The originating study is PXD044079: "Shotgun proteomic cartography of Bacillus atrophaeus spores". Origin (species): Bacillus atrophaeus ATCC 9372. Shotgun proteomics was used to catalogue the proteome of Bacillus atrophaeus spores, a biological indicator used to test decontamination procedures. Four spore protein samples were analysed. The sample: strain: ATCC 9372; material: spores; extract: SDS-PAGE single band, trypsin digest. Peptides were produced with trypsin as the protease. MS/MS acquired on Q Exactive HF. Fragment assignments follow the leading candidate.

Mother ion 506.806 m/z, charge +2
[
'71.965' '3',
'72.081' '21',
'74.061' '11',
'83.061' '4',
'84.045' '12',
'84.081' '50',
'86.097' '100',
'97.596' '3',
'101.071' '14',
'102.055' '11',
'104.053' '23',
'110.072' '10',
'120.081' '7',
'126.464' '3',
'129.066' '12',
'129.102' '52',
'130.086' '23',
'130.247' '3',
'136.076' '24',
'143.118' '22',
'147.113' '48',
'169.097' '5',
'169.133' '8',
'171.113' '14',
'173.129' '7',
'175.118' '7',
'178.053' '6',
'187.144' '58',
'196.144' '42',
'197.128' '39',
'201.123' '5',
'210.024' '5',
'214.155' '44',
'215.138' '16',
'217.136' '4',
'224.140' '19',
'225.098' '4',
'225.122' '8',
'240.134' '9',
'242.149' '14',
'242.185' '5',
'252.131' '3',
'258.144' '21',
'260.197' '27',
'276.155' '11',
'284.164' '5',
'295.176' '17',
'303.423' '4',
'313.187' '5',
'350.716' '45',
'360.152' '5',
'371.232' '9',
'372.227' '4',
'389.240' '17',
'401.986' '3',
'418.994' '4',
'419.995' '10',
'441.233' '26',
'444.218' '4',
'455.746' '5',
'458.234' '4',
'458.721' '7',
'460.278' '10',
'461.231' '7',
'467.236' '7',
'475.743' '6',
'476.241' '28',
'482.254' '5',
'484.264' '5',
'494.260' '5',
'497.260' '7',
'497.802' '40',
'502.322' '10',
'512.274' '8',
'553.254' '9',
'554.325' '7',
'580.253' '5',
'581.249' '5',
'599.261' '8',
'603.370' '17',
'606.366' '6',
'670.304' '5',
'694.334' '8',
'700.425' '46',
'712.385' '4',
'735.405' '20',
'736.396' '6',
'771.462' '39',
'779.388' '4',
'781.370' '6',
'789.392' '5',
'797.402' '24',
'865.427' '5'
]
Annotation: 147.113: y1, 260.197: y2, 389.240: y3, 502.322: y4, 603.370: y5, 700.425: y6, 350.716: y6++, 771.462: y7, 242.149: b2, 313.187: b3, 129.102: y1-H2O, 130.086: y1-NH3, 242.185: y2-H2O, 371.232: y3-H2O, 224.140: b2-H2O, 225.122: b2-NH3, 295.176: b3-H2O, 494.260: b5-NH3, 606.366: b6-H2O, 735.405: b7-H2O, 101.071: a1, 214.155: a2, 497.802: precursor-H2O++, 169.097: internal AP, 187.144: internal TI-CO, 197.128: internal TI-H2O, 215.138: internal TI, 441.233: internal PTIE, 74.061: imm T, 84.045: imm E-H2O, 84.081: imm K-NH3, 86.097: imm L/I, 102.055: imm E
Suggested sequence: QIAPTIELK
Conf.: very high
Modifications: none
Chemical formula: C46H81N11O14
Calculated mass: 1011.5964 Da
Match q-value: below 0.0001
Observed mass: 1011.597 Da